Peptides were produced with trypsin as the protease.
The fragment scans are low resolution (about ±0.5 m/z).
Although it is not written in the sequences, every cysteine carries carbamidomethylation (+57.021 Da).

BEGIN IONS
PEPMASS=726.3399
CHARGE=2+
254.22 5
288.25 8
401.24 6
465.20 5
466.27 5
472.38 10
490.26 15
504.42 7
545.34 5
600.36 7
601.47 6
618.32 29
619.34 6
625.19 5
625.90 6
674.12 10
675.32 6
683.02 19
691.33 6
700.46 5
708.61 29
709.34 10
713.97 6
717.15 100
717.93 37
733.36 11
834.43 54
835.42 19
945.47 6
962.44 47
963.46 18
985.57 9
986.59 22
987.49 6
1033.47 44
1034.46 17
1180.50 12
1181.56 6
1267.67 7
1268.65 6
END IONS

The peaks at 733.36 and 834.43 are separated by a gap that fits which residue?
The difference is 101.07, which corresponds to threonine (T), residue mass 101.05.

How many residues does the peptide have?
The peptide is 13 residues long.

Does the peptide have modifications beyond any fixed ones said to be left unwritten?
No, nothing to report.

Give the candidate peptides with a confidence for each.
1. SPSFAQTDNSEIR 99%

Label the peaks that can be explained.
b3-H2O	254.22
y2	288.25
b4-H2O	401.24
b5-H2O	472.38
b5	490.26
y4	504.42
y5 or b6	618.32
y12-H2O²⁺	674.12
y12²⁺	683.02
a7	691.33
precursor-H2O²⁺	717.15
y6	733.36
y7	834.43
y7 M+1	835.42
y8-NH3	945.47
y8	962.44
y8 M+1	963.46
y9	1033.47
y9 M+1	1034.46
y10	1180.50
y10 M+1	1181.56
y11	1267.67
y11 M+1	1268.65

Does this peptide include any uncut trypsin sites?
None.